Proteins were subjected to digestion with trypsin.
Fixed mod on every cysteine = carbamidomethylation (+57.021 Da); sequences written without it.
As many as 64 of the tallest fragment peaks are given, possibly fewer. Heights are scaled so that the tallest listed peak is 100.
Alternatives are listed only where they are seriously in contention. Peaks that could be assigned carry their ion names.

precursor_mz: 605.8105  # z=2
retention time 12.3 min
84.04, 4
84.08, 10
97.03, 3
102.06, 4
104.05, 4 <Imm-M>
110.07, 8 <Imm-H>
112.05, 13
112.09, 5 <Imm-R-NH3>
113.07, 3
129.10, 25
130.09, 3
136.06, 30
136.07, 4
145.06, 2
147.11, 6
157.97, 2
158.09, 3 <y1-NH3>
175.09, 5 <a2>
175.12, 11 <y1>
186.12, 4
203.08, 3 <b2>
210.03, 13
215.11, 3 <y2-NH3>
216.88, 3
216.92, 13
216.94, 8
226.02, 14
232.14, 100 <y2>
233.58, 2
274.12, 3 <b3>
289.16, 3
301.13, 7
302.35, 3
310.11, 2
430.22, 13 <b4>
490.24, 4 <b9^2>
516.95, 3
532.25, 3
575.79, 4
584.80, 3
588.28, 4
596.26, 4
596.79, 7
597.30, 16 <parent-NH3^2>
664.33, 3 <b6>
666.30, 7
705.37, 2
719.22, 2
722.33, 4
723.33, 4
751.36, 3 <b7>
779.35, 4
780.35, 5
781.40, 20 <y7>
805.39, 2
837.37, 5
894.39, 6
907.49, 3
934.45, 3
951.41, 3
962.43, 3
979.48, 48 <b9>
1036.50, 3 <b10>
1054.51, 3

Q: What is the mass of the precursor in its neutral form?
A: Computed: 1209.606 Da. Method: (m/z − 1.00728) × 2.

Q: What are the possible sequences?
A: MAARPHSIDGR
Match probability: 99%
Could also be: -

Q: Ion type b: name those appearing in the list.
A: b2, b3, b4, b6, b7, b9 and b10.

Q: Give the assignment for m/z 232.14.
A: m/z 232.14, ion y2, the last 2 residues (GR), charge 1+.